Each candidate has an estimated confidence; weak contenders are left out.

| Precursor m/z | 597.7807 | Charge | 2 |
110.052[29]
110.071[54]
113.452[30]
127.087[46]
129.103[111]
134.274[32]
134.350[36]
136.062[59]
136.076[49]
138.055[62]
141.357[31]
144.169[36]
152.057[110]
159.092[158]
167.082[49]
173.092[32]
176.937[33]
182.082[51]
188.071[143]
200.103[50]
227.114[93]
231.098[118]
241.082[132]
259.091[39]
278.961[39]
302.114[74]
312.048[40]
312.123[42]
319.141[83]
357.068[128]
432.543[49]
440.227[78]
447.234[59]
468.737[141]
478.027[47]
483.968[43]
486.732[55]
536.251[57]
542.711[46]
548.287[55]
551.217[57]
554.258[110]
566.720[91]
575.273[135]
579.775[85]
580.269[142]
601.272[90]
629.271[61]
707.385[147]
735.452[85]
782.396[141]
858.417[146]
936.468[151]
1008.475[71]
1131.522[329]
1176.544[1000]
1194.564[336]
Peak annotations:
319.141	y2
447.234	y3
548.287	y4
782.396	y6
440.227	y7 2+
936.468	y8
468.737	y8 2+
259.091	b2
302.114	y2-NH3
241.082	b2-H2O
629.271	b6-H2O
858.417	b8-H2O
486.732	b9-H2O 2+
231.098	a2
110.071	immonium H
159.092	immonium W
First choice: EEGPPHTKNW (secure)
Error: +0.3 ppm
Intensity explained: 27%
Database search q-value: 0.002
Stretches of unproven order: P5-H6, N9-W10

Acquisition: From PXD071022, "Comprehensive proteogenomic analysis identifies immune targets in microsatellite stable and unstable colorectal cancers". Sample from Homo sapiens. Digestion: none; peptides measured without protease treatment. Data were collected on Orbitrap Ascend.